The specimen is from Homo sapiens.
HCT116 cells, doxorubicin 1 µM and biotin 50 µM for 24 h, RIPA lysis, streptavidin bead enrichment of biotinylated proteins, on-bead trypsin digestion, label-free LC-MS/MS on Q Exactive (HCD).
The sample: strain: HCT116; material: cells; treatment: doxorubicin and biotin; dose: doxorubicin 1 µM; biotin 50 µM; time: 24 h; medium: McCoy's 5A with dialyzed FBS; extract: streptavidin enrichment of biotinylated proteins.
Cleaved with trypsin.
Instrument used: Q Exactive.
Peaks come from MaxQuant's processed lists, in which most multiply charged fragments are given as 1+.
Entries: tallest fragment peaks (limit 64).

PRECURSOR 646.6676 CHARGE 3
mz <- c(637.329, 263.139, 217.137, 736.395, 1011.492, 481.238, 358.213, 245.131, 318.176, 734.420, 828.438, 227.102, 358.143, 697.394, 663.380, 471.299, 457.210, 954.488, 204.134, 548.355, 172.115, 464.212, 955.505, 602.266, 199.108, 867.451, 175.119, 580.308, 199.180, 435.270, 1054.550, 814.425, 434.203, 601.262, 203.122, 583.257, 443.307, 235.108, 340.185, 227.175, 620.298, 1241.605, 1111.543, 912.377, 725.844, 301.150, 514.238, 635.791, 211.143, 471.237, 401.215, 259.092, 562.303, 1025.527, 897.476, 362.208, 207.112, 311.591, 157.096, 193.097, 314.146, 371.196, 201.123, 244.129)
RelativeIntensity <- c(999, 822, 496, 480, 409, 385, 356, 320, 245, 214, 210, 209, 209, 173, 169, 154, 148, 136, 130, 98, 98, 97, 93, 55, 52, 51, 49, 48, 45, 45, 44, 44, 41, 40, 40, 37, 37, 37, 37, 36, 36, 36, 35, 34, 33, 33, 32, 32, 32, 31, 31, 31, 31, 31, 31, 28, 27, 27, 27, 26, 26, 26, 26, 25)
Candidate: MIILPEMVGSMVGVYNGK (0.99)
Formula: C86H144N20O24S3 | Mass error: -0.8 ppm | Intensity explained: 79% | Backbone bonds with an ion: 12 of 17 | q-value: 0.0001 | Organism: Homo sapiens | Observed mass: 1936.981 Da | Residues the ladder does not order: M1-I2, P5-E6, G9-M11, G17-K18
Fragment matches: 157.10 int. VG | 199.11 int. PE-CO | 199.18 int. II-CO | 204.13 y2 | 211.14 int. LP | 217.14 a2 | 227.10 int. PE | 227.18 int. II | 244.13 int. VGS | 245.13 b2 | 263.14 int. VY | 301.15 y3-NH3 | 318.18 y3 | 340.19 int. LPE | 358.14 int. PEM | 358.21 b3 | 434.20 int. GVYN | 443.31 a4 | 457.21 int. PEMV | 464.21 y4-NH3 | 471.30 b4 | 481.24 y4 | 580.31 y5 | 601.26 int. PEMVGS | 620.30 y6-NH3 | 637.33 y6 | 697.39 b6 | 725.84 y14-NH3++ | 736.40 y7 | 828.44 b7 | 1011.49 y10 | 1241.61 y12